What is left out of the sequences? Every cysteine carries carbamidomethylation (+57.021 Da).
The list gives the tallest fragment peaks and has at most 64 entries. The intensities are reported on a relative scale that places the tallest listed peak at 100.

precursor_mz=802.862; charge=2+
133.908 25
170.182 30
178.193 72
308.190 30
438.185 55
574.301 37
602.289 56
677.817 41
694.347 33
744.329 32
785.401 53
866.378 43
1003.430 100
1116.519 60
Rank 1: YSTHLHLAEDCMK
How sure: high
PTMs: only the fixed ones
Elemental formula: C68H105N19O22S2
Calculated mass: 1603.7123 Da
Bond coverage: 5 of 12
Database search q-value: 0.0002
Protein: Syntaxin-binding protein 1 (STXBP1, P61764)
Organism: Homo sapiens
Order taken from the database: Y1-S2, T3-H4, L7-D10, C11-K13
What each peak is: 1003.430 [y(8)+], 1116.519 [y(9)+], 602.289 [b(5)+], 438.185 [y(3)+], 866.378 [y(7)+], 677.817 [y(11)++], 574.301 [a(5)+]

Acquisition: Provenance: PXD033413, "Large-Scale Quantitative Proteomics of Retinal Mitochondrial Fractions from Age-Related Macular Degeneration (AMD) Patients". The sample derives from Homo sapiens. Sample conditions: material: retinal pigment epithelium, organelle-enriched fraction; clinical group: early AMD (Minnesota Grading System stage 2). Proteins were cut into peptides with trypsin. Tandem mass spectra were obtained on Orbitrap Fusion Lumos.